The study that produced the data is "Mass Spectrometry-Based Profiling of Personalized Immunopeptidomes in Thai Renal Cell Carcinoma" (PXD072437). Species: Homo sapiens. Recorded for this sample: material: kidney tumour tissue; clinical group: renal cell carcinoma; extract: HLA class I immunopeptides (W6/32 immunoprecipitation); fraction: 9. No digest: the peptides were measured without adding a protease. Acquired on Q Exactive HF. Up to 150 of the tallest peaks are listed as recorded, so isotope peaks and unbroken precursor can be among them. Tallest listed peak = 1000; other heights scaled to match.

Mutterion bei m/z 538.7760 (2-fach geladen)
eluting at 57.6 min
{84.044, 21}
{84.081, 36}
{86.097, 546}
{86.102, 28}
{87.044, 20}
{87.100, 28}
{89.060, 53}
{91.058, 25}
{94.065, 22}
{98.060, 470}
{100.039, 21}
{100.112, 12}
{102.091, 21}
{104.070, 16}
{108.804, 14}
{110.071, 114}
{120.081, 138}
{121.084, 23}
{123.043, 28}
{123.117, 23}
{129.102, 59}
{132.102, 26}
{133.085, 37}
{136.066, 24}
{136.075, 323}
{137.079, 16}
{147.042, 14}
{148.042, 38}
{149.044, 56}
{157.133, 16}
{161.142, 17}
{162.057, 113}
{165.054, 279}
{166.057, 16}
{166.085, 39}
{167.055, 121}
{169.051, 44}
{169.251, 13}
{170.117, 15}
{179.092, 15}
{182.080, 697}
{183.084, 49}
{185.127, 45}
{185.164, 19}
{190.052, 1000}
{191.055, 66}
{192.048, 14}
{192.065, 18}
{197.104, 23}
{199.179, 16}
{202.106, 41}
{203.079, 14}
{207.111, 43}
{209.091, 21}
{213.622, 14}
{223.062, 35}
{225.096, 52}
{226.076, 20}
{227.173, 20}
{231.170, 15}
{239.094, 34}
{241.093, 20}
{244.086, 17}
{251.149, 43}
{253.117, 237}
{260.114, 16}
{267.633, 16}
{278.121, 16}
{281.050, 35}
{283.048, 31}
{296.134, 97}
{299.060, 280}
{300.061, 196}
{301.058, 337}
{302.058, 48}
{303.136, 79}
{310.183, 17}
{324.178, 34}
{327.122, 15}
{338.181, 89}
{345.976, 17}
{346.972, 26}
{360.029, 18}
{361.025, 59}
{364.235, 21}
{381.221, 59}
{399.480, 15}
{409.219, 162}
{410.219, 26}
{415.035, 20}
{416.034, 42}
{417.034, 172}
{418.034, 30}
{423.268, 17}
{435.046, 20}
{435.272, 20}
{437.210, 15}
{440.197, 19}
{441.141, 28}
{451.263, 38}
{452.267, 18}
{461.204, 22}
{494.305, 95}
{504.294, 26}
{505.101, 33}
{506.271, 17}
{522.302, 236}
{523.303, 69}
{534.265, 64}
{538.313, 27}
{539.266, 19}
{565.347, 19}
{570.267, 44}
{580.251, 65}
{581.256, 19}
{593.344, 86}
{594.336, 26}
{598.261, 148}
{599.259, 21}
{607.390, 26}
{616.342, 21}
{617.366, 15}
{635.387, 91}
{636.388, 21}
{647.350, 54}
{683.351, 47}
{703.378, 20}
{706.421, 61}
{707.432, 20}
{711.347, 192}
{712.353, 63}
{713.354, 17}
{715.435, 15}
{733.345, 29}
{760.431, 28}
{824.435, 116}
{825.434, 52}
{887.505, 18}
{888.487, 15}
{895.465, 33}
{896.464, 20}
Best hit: [+42.0106]-M[+15.9949]IASHLLAY
Estimated probability: 0.99
PTMs: acetylation on the N-terminus and oxidation on M1
Monoisotopic mass: 1075.5372 Da
Matched intensity: 52%
Bonds covered: 8 of 8
Order not shown by the fragments: none
Ions assigned: 86.097 (L/I immonium) | 87.100 (L/I immonium+i) | 110.071 (H immonium) | 136.075 (Y immonium) | 137.079 (Y immonium+i) | 157.133 (internal-IA-CO) | 162.057 (a(1)) | 182.080 (y(1)) | 183.084 (y(1)+i) | 185.127 (internal-IA) | 190.052 (b(1)) | 191.055 (b(1)+i) | 197.104 (internal-SH-CO) | 199.179 (internal-LL-CO) | 225.096 (internal-SH) | 227.173 (internal-LL) | 251.149 (internal-HL) | 253.117 (y(2)) | 278.121 (internal-ASH-H2O) | 296.134 (internal-ASH) | 303.136 (b(2)) | 338.181 (internal-SHL) | 364.235 (internal-HLL) | 409.219 (internal-IASH) | 410.219 (internal-IASH+i) | 435.272 (internal-HLLA) | 451.263 (internal-SHLL) | 452.267 (internal-SHLL+i) | 461.204 (b(4)) | 534.265 (b(5)-CH4SO) | 570.267 (a(5)) | 580.251 (b(5)-H2O) | 581.256 (b(5)-H2O+i) | 598.261 (b(5)) | 599.259 (b(5)+i) | 616.342 (y(5)) | 647.350 (b(6)-CH4SO) | 683.351 (a(6)) | 703.378 (y(6)) | 711.347 (b(6)) | 712.353 (b(6)+i) | 713.354 (b(6)+2i) | 760.431 (b(7)-CH4SO) | 824.435 (b(7)) | 825.434 (b(7)+i) | 895.465 (b(8)) | 896.464 (b(8)+i)